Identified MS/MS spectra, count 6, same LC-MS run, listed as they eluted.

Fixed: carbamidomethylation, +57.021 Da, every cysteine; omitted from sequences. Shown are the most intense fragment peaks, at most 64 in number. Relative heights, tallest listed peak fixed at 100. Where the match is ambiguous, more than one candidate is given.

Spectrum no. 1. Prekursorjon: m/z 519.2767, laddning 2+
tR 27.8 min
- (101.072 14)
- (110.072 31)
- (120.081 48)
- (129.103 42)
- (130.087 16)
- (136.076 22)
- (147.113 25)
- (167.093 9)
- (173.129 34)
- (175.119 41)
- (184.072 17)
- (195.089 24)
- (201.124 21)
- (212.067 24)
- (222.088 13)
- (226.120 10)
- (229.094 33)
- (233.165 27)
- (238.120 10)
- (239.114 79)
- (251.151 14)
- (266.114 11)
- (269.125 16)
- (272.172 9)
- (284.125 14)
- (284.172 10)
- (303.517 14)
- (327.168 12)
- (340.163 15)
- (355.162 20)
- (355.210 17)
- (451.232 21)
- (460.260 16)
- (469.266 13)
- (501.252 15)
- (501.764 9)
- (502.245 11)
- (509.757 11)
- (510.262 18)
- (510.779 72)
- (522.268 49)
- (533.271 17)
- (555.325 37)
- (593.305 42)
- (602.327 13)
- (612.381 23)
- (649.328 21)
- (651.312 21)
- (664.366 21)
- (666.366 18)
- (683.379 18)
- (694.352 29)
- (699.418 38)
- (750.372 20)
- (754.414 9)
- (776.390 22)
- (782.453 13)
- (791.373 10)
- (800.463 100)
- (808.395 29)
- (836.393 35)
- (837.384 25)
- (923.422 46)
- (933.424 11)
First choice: [-17.0265]-QTAAQSIAHK (confidence 99%)
Fragment annotation: Q immonium (101.072), H immonium (110.072), y1-18 (129.103), y1-17 (130.087), y1 (147.113), b3-18 (266.114), b3 (284.125), y2 (284.172), a4 (327.168), b4 (355.162), y3 (355.210), y5 (555.325), y6-17 (666.366), y6 (683.379), y7 (754.414)

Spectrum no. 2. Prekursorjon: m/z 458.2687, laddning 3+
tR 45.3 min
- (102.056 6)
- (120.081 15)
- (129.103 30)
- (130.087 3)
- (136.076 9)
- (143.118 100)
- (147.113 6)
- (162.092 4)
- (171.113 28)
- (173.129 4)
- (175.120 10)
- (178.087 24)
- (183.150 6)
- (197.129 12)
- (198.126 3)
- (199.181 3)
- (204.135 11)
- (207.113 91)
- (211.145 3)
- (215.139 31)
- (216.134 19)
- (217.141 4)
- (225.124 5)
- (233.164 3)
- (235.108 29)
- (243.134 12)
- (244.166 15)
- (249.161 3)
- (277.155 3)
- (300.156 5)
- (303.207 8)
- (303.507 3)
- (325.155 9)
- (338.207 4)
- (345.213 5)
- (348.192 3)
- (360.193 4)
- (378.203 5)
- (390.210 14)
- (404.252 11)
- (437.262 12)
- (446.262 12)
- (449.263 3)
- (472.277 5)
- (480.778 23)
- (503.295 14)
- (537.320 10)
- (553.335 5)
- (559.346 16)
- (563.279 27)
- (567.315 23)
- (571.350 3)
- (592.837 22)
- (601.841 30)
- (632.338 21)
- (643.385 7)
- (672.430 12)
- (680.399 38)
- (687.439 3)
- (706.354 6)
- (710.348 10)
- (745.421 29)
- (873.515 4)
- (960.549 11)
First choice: GIEISKLELSQR (confidence 99%)
Fragment annotation: E immonium (102.056), a2 (143.118), b2 (171.113), y1 (175.120), b3 (300.156), y3 (390.210), y7^2+ (437.262), y8^2+ (480.778), y4 (503.295), y9^2+ (537.320), y10-18^2+ (592.837), y10^2+ (601.841), y5 (632.338), y6 (745.421), y7 (873.515), y8 (960.549)

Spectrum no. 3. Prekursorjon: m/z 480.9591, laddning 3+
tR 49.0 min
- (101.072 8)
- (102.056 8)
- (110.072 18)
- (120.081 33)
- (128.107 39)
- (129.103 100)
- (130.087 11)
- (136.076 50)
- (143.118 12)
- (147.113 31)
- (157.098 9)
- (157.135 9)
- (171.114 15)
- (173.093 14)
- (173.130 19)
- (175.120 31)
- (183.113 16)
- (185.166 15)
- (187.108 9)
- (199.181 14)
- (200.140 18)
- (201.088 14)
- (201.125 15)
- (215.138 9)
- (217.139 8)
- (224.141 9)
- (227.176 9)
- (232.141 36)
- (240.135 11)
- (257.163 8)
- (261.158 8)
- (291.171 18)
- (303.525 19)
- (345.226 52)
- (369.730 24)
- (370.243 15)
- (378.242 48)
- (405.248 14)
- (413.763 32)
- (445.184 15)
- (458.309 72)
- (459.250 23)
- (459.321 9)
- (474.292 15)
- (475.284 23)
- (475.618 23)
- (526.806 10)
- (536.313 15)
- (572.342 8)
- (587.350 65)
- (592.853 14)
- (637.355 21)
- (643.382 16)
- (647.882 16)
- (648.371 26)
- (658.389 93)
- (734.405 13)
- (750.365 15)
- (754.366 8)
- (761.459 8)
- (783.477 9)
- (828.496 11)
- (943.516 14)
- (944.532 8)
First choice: KQLKDGIAELLGR (confidence 99%)
Fragment annotation: Q immonium (101.072), E immonium (102.056), y1 (175.120), y2 (232.141), b2-17 (240.135), b2 (257.163), y3 (345.226), b3 (370.243), y4 (458.309), precursor-17^3+ (475.284), precursor-17^3+ 13C (475.618), y10^2+ (536.313), y5 (587.350), y11^2+ (592.853), y12-18^2+ (647.882), y12-17^2+ (648.371), y6 (658.389), b7 (783.477), y8 (828.496), y9 (943.516)

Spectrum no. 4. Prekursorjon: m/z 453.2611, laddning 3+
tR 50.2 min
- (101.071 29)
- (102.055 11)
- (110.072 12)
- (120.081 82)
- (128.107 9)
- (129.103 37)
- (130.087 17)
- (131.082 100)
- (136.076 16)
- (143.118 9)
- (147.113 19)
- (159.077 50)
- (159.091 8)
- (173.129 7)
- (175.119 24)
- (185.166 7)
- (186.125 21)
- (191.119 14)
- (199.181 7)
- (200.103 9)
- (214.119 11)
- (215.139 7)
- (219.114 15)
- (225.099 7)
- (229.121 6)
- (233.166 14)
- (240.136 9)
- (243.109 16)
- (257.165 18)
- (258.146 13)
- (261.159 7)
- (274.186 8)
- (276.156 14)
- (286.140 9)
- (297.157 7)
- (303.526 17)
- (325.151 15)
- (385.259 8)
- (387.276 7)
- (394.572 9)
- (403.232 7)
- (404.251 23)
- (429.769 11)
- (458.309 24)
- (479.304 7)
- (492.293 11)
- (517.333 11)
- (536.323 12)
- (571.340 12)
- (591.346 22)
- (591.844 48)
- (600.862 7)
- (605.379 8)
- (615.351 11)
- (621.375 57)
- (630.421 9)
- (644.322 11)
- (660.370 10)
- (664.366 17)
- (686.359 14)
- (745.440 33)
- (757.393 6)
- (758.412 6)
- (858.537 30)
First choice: SAQNVLDLIKEK (confidence 99%)
Fragment annotation: Q immonium (101.071), E immonium (102.055), y1-18 (129.103), y1-17 (130.087), a2 (131.082), y1 (147.113), b2 (159.077), y2-18 (258.146), y2 (276.156), y3 (404.251), y7^2+ (429.769), y8^2+ (479.304), y4 (517.333), y9^2+ (536.323), y10-18^2+ (591.346), y10-17^2+ (591.844), y5 (630.421), y6 (745.440), y7 (858.537)

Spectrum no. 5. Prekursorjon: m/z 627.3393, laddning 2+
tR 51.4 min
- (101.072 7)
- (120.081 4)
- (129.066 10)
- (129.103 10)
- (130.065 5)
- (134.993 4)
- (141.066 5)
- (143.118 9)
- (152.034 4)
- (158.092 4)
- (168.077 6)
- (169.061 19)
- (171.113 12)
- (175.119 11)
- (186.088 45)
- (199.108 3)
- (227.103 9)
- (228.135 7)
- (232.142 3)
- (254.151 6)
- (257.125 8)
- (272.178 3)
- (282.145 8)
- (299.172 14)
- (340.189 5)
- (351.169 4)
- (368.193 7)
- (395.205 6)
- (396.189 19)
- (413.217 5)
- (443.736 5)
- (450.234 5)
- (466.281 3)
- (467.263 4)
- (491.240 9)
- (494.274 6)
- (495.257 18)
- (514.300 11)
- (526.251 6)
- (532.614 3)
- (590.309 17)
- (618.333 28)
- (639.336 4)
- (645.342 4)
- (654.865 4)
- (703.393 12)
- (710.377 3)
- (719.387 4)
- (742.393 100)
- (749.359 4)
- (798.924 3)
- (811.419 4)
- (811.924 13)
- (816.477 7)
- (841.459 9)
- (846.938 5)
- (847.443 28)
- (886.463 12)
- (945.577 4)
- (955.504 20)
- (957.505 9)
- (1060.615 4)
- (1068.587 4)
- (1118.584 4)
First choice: QGINVPMPLER (confidence 99%)
Fragment annotation: a1 (101.072), internal-GI-28 (143.118), a2 (158.092), b2-18 (168.077), b2-17 (169.061), internal-GI (171.113), y1 (175.119), b2 (186.088), internal-IN (228.135), b3-17 (282.145), b3 (299.172), internal-PLE (340.189), b4-18 (395.205), b4-17 (396.189), b4 (413.217), b5-18 (494.274), b5-17 (495.257), y4 (514.300), precursor-18^2+ (618.333), y5 (645.342), y6 (742.393), y7 (841.459), y8 (955.504), y9 (1068.587)

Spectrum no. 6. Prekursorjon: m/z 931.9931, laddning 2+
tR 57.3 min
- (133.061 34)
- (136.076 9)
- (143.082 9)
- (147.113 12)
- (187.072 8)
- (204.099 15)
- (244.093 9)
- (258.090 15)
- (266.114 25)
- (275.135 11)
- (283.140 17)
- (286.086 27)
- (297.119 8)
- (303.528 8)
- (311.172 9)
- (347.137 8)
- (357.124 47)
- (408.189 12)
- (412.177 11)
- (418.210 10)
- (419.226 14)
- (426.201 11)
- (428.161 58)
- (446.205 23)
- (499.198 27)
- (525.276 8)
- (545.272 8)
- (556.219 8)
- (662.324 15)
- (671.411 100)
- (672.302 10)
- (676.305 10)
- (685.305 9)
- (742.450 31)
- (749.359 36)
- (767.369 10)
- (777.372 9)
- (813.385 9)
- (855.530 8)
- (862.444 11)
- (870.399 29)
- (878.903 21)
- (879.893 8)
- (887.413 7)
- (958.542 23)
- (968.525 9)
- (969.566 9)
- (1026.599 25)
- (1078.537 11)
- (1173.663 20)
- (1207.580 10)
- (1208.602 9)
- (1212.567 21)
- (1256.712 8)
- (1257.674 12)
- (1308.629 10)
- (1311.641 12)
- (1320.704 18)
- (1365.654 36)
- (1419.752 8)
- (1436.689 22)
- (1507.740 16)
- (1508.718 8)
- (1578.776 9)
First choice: EGGLSVM[+15.9949]FGNLAPGGSIIK (confidence 99%)
Fragment annotation: y1 (147.113), b2 (187.072), b3 (244.093), internal-APGG (283.140), b5-18 (426.201), y7 (671.411), b7-18 (672.302), y8 (742.450), y9 (855.530), y10 (969.566), y11 (1026.599), y12 (1173.663), y13-64 (1256.712), y13 (1320.704)

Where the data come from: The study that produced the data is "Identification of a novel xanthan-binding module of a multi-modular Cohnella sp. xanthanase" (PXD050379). The sample was obtained from Cohnella sp. Experimental condition: strain: 56 VKM B-36720; genome: JAZDQE000000000; material: culture supernatant (secretome); extract: in-gel tryptic digest. The protease here was trypsin. Fragment spectra were generated by HCD and measured on Q Exactive HF.